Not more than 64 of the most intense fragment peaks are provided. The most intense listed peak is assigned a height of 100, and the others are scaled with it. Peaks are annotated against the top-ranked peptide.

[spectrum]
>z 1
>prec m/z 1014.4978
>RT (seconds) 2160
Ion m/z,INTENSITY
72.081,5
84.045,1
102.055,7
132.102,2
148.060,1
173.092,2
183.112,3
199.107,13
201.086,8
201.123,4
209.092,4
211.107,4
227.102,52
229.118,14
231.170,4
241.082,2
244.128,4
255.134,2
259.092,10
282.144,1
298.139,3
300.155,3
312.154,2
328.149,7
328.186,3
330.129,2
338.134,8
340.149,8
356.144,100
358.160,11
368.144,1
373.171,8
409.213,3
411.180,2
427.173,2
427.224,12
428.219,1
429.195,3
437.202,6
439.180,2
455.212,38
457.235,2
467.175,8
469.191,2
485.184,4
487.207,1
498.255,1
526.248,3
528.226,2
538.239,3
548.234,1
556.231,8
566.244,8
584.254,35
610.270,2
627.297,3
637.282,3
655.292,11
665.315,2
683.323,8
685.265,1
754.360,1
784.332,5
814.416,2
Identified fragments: 132.102 (y1 +I), 231.170 (y2 +V), 259.092 (b2 +EE), 356.144 (b3 +P), 455.212 (b4 +V), 584.254 (b5 +E), 784.332 (b7 +EA), 437.202 (b4-H2O), 566.244 (b5-H2O), 102.055 (a1), 328.149 (a3), 173.092 (internal-EA-CO), 199.107 (internal-EP-CO), 201.086 (internal-EA), 201.123 (internal-VE-CO), 209.092 (internal-EP-H2O), 211.107 (internal-VE-H2O), 227.102 (internal-EP), 229.118 (internal-VE), 282.144 (internal-EAV-H2O), 300.155 (internal-EAV), 330.129 (internal-EEA), 340.149 (internal-VEE-H2O), 358.160 (internal-VEE), 429.195 (internal-VEEA), 526.248 (internal-PVEEA), 72.081 (imm V), 84.045 (imm E-H2O)
Candidates: {"EEPVEEAVI": "fair, 80%", "EEPVEAEVI": "speculative, 20%"}
Observed mass: 1013.491 Da

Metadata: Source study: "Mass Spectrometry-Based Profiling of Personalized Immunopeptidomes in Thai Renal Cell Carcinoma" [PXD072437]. The specimen is from Homo sapiens. The sample: material: kidney tumour tissue; clinical group: renal cell carcinoma; extract: HLA class I immunopeptides (W6/32 immunoprecipitation); fraction: 3. Enzyme: none (no digestion step). Spectrometer: Q Exactive HF.